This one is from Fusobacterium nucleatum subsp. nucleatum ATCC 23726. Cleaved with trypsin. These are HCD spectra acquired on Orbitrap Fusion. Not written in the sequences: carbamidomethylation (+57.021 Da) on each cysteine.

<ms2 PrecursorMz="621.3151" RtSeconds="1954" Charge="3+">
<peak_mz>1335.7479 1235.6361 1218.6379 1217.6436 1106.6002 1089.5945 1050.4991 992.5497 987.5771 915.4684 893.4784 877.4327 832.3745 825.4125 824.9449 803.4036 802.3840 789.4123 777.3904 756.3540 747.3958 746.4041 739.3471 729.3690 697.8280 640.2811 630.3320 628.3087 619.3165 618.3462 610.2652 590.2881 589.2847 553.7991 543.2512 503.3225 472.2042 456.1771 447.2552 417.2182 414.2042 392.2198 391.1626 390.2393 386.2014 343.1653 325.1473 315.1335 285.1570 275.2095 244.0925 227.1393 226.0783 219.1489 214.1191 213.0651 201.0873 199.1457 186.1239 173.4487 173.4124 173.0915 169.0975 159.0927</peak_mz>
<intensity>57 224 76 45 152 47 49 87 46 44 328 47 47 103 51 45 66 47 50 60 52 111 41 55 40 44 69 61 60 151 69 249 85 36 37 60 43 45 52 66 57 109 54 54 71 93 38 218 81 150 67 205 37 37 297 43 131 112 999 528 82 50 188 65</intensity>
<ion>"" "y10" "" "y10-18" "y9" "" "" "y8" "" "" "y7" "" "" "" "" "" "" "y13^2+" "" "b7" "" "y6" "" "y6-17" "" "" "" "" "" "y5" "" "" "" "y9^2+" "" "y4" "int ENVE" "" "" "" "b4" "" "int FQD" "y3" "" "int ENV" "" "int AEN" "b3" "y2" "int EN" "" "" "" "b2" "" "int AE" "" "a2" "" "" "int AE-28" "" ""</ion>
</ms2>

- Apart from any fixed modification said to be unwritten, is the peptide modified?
  Negative.

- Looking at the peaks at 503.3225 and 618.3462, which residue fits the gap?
  Peak-to-peak difference 115.0237; matches aspartate (D), residue mass 115.0269.

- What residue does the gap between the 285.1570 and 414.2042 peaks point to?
  Observed 129.0472, residue mass 129.0426, matched to glutamate (E).

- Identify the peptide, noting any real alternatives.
  NVAENVENVFQDLDKK
P(correct): 99%
Other candidates: none in contention

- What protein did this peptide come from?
  Autotransporter beta-domain protein (HMPREF0397_2106, D5RFX1), residues 31 to 46.